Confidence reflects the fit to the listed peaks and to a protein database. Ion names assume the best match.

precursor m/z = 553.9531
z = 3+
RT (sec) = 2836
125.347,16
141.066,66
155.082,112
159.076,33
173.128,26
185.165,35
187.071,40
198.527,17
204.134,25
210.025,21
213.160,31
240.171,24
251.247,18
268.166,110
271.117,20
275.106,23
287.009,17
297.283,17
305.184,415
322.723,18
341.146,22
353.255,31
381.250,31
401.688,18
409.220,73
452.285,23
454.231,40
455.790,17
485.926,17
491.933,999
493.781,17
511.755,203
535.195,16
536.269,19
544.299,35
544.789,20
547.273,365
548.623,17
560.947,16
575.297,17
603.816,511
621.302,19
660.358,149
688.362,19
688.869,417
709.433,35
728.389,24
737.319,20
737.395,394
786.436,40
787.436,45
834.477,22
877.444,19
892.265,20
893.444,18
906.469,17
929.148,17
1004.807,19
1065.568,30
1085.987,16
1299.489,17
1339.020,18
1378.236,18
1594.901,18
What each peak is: int. PG 155.082, a2 159.076, b2 187.071, int. PGI 268.166, b4 341.146, int. PGIL 381.250, y3 409.220, int. PGILA 452.285, b5 454.231, y14(3+) 491.933, y9(2+) 511.755, y10(2+) 547.273, y11(2+) 603.816, y5 621.302, y12(2+) 660.358, y13(2+) 688.869, y14-H2O(2+) 728.389, y14(2+) 737.395
Interpretation: ADPGILAGTSRPDYAR
Conf.: 0.99
Modified residues: none
Monoisotopic mass: 1658.8376 Da
Precursor error: -0.1 ppm
Intensity explained: 71%
Backbone bonds with an ion: 8 of 15
Neutral mass: 1658.837 Da
Residues whose order the peaks leave open: A1-D2, G8-R11, P12-D13, Y14-R16

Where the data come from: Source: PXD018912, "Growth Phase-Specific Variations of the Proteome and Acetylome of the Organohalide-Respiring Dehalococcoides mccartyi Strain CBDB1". The biological material was derived from Dehalococcoides mccartyi CBDB1. Peptides were produced with trypsin as the protease.